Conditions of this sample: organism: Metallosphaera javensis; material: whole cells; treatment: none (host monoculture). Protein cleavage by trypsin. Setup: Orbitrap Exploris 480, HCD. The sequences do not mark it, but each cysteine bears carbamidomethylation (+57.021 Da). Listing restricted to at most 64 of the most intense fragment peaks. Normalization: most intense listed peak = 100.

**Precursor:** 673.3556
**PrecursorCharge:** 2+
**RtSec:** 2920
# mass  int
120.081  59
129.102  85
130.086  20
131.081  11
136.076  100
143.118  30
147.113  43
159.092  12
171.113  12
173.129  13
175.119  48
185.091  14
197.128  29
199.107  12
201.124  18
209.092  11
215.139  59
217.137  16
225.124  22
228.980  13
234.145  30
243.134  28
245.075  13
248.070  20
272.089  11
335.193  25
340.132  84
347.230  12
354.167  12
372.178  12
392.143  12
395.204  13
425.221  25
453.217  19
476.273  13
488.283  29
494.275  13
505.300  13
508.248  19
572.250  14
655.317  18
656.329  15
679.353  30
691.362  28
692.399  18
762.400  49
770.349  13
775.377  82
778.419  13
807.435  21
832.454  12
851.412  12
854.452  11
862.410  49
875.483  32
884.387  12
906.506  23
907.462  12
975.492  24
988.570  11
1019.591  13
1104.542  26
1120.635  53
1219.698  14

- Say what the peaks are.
  129.102 y1-H2O; 130.086 y1-NH3; 147.113 y1; 199.107 a2; 209.092 b2-H2O; 234.145 y2; 335.193 y3; 340.132 b3-H2O; 453.217 b4-H2O; 505.300 y5; 691.362 y7; 762.400 y8; 875.483 y9; 988.570 y10

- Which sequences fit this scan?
  EPMLLAGEGITSK, 99%